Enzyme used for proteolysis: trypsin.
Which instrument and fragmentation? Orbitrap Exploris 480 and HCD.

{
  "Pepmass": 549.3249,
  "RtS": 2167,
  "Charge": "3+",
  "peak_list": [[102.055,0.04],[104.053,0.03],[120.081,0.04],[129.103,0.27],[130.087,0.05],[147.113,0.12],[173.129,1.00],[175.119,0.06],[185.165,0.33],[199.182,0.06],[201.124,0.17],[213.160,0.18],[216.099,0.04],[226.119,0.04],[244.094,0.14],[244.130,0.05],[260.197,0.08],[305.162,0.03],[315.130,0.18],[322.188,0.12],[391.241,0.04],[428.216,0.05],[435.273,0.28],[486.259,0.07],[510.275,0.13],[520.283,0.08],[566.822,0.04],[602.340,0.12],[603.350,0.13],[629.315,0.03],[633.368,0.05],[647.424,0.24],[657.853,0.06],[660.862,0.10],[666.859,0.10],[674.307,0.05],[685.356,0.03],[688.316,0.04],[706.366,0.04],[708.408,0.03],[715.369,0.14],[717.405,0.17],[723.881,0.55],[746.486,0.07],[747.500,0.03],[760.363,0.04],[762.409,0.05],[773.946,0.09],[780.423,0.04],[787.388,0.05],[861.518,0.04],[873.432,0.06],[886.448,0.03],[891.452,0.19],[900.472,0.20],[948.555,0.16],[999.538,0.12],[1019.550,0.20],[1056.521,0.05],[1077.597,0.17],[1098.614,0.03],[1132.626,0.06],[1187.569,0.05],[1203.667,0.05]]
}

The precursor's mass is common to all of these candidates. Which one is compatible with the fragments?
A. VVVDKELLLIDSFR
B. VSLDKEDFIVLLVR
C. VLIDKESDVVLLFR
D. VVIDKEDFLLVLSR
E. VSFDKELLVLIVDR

C; VLIDKESDVVLLFR. In terms of matched b and y ions, the counts are 3 for A, 3 for B, 16 for C, 2 for D and 2 for E.

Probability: 99%
Assigned peaks: 102.055: Imm-E; 120.081: Imm-F; 175.119: y1; 185.165: a2; 213.160: b2; 305.162: y2-NH3; 322.188: y2; 435.273: y3; 486.259: internal IDKE; 603.350: y10++; 647.424: y5; 660.862: y11++; 708.408: y12-H2O++; 717.405: y12++; 746.486: y6; 773.946: y13++; 861.518: y7; 900.472: b8; 948.555: y8; 999.538: b9; 1077.597: y9; 1098.614: b10
Probably mixed in: SLNEAIKEEIEMIK (3+), giving 147.113: y1; 201.124: b2; 260.197: y2; 391.241: y3; 520.283: y4; 633.368: y5; 762.409: y6; 891.452: y7; 1019.550: y8; 1132.626: y9; 1203.667: y10